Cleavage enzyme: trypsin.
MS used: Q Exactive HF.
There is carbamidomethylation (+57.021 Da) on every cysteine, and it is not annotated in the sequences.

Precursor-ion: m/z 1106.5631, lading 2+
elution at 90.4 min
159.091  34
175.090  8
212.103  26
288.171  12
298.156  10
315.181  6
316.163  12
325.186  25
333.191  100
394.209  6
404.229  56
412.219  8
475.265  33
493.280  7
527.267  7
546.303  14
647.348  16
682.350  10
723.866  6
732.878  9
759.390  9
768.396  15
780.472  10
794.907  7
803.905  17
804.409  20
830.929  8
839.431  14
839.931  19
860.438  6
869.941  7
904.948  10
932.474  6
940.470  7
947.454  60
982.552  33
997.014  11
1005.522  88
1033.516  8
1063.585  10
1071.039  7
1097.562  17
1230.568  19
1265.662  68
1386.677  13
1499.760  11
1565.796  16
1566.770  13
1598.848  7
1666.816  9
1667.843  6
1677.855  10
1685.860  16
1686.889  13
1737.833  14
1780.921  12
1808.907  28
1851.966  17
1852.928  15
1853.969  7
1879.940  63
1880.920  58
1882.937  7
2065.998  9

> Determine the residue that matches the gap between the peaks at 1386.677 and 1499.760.
The separation is 113.083, consistent with leucine or isoleucine (L/I) at residue mass 113.084.

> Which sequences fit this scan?
AMPNLSVIRPADGNETAAAWK (firm, 99%)

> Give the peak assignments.
333.191,y2
1005.522,y19 2+
1265.662,b12
1879.940,b19
947.454,y9
404.229,y3
159.091,immonium W
982.552,b9
475.265,y4
1808.907,b18
212.103,int(PN)
325.186,int(PNL)
1230.568,y12
1097.562,prec-H2O 2+
647.348,y6
1685.860,y16
1565.796,b15
546.303,y5
1737.833,b17
1386.677,y13
1780.921,y17-H2O
316.163,y2-NH3
1499.760,y14
997.014,y19-NH3 2+
904.948,b18 2+
2065.998,b20
1666.816,b16
1033.516,b20 2+
175.090,a2
412.219,int(PNLS)
940.470,b19 2+
527.267,b5
1071.039,y20 2+
1598.848,y15
1667.843,y16-H2O
860.438,b17-H2O 2+
315.181,y2-H2O

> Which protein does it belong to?
Transketolase (BATR1942_06975, A0ABM5LWU4), residues 484 to 504.

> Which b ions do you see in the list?
b5, b9, b12, b15, b16, b17, b18, b19 and b20.

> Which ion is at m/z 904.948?
m/z 904.948, ion b18 2+, the first 18 residues (AMPNLSVIRPADGNETAA), charge 2+.